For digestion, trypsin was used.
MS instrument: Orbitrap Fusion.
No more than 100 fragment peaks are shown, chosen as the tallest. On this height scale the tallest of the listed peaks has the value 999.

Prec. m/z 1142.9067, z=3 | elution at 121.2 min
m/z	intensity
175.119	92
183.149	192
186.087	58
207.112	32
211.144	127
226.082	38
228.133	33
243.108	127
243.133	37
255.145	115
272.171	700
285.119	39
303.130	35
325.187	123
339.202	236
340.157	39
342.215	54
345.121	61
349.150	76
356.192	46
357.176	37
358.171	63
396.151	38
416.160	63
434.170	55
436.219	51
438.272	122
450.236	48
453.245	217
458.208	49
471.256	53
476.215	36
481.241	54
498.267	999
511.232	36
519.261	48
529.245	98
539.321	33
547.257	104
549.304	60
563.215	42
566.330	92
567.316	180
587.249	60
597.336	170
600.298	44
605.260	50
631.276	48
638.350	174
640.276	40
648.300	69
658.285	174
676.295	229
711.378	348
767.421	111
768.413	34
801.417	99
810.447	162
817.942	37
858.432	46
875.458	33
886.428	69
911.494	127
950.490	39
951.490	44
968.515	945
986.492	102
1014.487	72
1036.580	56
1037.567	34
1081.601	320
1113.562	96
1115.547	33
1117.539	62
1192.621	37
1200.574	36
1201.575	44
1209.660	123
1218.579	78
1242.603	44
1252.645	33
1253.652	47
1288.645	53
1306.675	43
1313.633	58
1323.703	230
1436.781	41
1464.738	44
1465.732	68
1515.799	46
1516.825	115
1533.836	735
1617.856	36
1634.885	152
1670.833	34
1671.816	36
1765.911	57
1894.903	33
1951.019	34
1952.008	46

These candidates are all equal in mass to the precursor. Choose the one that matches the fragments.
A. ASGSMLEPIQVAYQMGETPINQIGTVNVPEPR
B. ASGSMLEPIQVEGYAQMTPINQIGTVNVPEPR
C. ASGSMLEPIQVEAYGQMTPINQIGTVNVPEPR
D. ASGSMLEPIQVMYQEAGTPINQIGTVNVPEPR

The answer is C.

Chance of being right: 0.99
Interpreted peaks: 175.119 -> y1; 272.171 -> y2; 498.267 -> y4; 597.336 -> y5; 711.378 -> y6; 356.192 -> y6²⁺; 810.447 -> y7; 911.494 -> y8; 968.515 -> y9; 1081.601 -> y10; 1209.660 -> y11; 1323.703 -> y12; 1436.781 -> y13; 1533.836 -> y14; 767.421 -> y14²⁺; 1634.885 -> y15; 817.942 -> y15²⁺; 1765.911 -> y16; 1951.019 -> y18; 303.130 -> b4; 434.170 -> b5; 547.257 -> b6; 676.295 -> b7; 886.428 -> b9; 1014.487 -> b10; 1113.562 -> b11; 1242.603 -> b12; 1313.633 -> b13; 255.145 -> y2-NH3; 481.241 -> y4-NH3; 951.490 -> y9-NH3; 1192.621 -> y11-NH3; 1306.675 -> y12-NH3; 1617.856 -> y15-NH3; 285.119 -> b4-H2O; 416.160 -> b5-H2O; 529.245 -> b6-H2O; 658.285 -> b7-H2O; 519.261 -> a6; 648.300 -> a7; 858.432 -> a9; 986.492 -> a10; 183.149 -> internal PI-CO; 186.087 -> internal GQ; 211.144 -> internal PI; 228.133 -> internal QV; 243.108 -> internal NQ; 243.133 -> internal LE; 325.187 -> internal PIN; 339.202 -> internal PIQ; 349.150 -> internal YGQ; 357.176 -> internal QVE; 438.272 -> internal PIQV; 453.245 -> internal PINQ; 458.208 -> internal QMTP; 566.330 -> internal PINQI; 567.316 -> internal PIQVE; 638.350 -> internal PIQVEA; 1952.008 -> y18 isotope